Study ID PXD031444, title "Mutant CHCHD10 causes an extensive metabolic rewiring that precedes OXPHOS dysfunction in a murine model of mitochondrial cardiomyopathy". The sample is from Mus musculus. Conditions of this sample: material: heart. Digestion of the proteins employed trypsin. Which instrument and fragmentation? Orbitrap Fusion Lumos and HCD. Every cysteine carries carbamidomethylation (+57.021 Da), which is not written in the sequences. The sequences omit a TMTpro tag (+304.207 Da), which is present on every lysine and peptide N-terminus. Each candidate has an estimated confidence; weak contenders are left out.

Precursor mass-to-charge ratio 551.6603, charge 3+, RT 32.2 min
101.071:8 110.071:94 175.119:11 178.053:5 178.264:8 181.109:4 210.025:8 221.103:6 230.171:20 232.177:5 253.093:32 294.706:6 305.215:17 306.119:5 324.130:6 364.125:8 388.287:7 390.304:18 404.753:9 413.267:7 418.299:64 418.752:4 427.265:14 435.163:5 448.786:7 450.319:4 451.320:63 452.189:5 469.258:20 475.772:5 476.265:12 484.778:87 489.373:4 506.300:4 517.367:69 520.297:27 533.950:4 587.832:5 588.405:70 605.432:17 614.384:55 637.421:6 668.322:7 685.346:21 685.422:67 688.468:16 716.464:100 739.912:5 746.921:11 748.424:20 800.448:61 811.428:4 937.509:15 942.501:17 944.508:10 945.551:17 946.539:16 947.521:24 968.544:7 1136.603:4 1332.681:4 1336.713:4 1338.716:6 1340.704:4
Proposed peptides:
* LVAQHDAYK (very high, 99%)
Modified residues: only the fixed ones; Formula: C63[13C]14H123N15[15N]4O20; Calculated mass: 1651.9543 Da; Precursor error: +2.9 ppm; Bonds covered: 8 of 8; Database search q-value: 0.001; Source protein: Electron transfer flavoprotein subunit alpha, mitochondrial (Etfa, Q99LC5); Taxon: Mus musculus; Precursor neutral mass: 1651.959 Da; Specificity: one end was not made by the enzyme; Order not shown by the fragments: none
Marked peaks:
- 716.464: b4
- 110.071: imm(H)
- 484.778: b6^2
- 588.405: b3
- 517.367: b2
- 685.422: y3
- 418.299: b1
- 451.320: y1
- 800.448: y4
- 614.384: y2
- 253.093: HD internal
- 520.297: b7^2
- 469.258: y5^2
- 390.304: a1
- 305.215: cleaved tag
- 688.468: a4
- 937.509: y5
- 427.265: b5^2
- 476.265: b6-NH3^2
- 101.071: imm(Q)
- 968.544: b6
- 324.130: HDA internal
- 475.772: b6-H2O^2
- 452.189: AQHD internal
- 489.373: a2
- 1136.603: y7
- 418.752: b5-NH3^2